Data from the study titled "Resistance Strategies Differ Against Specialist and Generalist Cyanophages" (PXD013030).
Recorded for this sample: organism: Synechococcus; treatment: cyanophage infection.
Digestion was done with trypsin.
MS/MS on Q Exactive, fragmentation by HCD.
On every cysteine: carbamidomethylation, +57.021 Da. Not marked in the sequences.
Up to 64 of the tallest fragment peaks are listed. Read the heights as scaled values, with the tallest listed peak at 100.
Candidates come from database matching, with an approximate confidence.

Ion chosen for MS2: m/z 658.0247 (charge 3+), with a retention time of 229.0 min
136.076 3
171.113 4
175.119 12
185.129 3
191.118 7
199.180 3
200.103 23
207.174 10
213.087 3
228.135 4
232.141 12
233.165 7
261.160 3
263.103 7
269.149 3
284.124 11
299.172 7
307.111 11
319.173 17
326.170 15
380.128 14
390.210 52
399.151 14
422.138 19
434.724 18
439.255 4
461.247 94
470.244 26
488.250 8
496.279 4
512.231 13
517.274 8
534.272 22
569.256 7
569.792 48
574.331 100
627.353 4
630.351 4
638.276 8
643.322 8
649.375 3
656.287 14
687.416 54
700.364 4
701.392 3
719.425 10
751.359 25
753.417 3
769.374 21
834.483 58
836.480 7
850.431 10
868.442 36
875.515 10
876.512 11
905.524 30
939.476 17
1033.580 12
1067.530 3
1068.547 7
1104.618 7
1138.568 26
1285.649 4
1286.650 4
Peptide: DPADLGSIVAQAFLIAASGR (confidence 95%)
Modifications: none
Molecular formula: C87H142N24O28
Calculated mass: 1971.0425 Da
Share of listed intensity explained: 70%
Backbone bonds with an ion: 18 of 19
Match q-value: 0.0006
Measured neutral mass: 1971.052 Da
Residues whose order the peaks leave open: D1-P2
Assignments:
ion	m/z
internal LG	171.11
y1	175.12
internal IA	185.13
internal AQ	200.10
b2	213.09
y2	232.14
internal FL-CO	233.17
internal FL	261.16
b3	284.12
internal VAQ	299.17
y3	319.17
y4	390.21
b4	399.15
y5	461.25
b5	512.23
b6	569.26
y6	574.33
b7-H2O	638.28
b7	656.29
y7	687.42
b8-H2O	751.36
b8	769.37
y8	834.48
b9-H2O	850.43
b9	868.44
y9	905.52
b10	939.48
y10	1033.58
b11	1067.53
y11	1104.62
b12	1138.57
b13	1285.65
b13 M+1	1286.65